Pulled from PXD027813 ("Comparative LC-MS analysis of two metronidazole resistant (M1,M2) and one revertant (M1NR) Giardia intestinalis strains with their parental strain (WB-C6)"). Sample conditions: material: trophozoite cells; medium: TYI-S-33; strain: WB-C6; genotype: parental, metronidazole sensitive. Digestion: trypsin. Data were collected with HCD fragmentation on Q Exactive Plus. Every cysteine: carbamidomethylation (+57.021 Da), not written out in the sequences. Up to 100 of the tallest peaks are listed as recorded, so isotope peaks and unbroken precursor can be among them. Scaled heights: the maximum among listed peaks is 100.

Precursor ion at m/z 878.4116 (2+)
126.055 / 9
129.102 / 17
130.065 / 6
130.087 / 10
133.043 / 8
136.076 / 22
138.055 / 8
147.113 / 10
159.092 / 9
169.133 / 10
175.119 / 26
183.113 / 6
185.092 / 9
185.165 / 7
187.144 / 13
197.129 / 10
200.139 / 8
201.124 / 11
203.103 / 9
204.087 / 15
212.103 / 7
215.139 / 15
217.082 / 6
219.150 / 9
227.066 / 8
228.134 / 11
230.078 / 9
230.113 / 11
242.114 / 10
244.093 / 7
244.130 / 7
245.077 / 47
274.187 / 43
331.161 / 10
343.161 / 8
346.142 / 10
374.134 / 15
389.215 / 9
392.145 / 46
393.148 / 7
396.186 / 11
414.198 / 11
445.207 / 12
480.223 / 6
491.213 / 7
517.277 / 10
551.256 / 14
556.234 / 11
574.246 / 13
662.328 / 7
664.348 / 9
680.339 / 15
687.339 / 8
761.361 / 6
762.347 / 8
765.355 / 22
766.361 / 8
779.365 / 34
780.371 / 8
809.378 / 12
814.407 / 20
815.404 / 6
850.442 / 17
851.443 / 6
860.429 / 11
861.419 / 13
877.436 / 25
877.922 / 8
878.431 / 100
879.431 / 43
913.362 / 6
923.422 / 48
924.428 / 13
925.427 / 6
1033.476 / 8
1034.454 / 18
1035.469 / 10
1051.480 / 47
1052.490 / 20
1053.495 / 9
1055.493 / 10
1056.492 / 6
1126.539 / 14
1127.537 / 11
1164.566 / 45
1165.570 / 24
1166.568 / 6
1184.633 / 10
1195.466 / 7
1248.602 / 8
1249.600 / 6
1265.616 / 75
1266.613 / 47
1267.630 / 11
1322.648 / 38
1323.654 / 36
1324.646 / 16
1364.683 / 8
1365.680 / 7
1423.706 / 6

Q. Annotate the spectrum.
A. 136.076 (imm. Y), 175.119 (y1), 183.113 (VT-H2O internal), 187.144 (TL-CO internal), 197.129 (TL-H2O internal), 201.124 (VT internal), 215.139 (TL internal), 217.082 (a2), 227.066 (b2-H2O), 244.093 (NE internal), 245.077 (b2), 274.187 (y2), 343.161 (QDV internal), 374.134 (b3-H2O), 389.215 (y3), 392.145 (b3), 393.148 (b3 isotope), 491.213 (b4), 517.277 (y4), 574.246 (b5-H2O), 662.328 (y5-H2O), 680.339 (y5), 687.339 (b6-H2O), 809.378 (y6), 923.422 (y7), 924.428 (y7 isotope), 925.427 (y7 2nd isotope), 1033.476 (y8-H2O), 1034.454 (y8-NH3), 1051.480 (y8), 1052.490 (y8 isotope), 1053.495 (y8 2nd isotope), 1164.566 (y9), 1165.570 (y9 isotope), 1166.568 (y9 2nd isotope), 1265.616 (y10), 1266.613 (y10 isotope), 1364.683 (y11), 1365.680 (y11 isotope)

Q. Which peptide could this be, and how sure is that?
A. {"EDFVTLQNEYQDVR": "99%"}

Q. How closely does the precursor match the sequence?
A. Error -1.4 ppm vs. calculated m/z 878.4128.

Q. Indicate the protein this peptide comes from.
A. Ankyrin repeat protein 1 (GL50803_008174, A8BQQ3, Giardia intestinalis), residues 271 to 284.

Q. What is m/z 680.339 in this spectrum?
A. You are looking at y5 at m/z 680.339, which corresponds to the last 5 residues (YQDVR), charge 1+.

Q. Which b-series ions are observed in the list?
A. b2, b3 and b4.